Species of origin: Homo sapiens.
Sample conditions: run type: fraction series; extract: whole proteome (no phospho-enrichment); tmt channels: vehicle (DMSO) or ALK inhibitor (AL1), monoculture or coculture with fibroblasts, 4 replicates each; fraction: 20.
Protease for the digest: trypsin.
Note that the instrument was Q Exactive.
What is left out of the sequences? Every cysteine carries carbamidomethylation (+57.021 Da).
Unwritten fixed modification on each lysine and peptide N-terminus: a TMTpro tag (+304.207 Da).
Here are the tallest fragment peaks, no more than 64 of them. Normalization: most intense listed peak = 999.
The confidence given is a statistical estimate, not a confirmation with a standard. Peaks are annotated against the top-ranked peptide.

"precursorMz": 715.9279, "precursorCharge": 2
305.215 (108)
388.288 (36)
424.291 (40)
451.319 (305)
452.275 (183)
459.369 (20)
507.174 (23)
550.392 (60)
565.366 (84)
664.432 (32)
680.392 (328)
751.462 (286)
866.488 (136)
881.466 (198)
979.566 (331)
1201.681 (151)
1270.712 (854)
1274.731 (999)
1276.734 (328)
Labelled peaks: 979.566 -> y6+; 680.392 -> y3+; 451.319 -> y1+; 751.462 -> b4+; 452.275 -> b1+; 866.488 -> b5+; 305.215 -> whole tag; 565.366 -> y2+; 424.291 -> a1+
Suggested sequence: FVSIDNK (fairly high)
Mods: only the fixed ones | Formula: C53[13C]14H109N11[15N]4O18 | Calculated mass: 1429.8426 Da | Precursor error: -1.0 ppm | Matched intensity: 40% | Bond coverage: 4 of 6 | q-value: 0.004 | Organism: Homo sapiens | Precursor neutral mass: 1429.841 Da